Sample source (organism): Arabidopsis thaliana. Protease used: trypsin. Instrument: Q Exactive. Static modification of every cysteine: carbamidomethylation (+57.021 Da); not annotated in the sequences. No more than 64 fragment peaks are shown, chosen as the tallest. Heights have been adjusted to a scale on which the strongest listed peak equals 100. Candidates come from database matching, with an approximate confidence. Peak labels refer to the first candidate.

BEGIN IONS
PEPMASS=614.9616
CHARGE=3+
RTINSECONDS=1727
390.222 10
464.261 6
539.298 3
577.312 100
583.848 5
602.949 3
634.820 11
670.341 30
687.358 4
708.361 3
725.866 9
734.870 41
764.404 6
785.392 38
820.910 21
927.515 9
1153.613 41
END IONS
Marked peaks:
464.261  y_8 2+
539.298  internal-PEGRV
577.312  y_10 2+
634.820  y_11 2+
670.341  y_12 2+
725.866  y_13-H2O 2+
734.870  y_13 2+
785.392  y_14 2+
820.910  y_15 2+
927.515  y_8
1153.613  y_10
Peptide call: SDATEADPEGRVPQWGK
Probability: 90%
Modifications: none
Formula: C78H119N23O29
Calculated monoisotopic mass: 1841.8544 Da
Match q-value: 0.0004
Species: Arabidopsis thaliana
Neutral mass: 1841.863 Da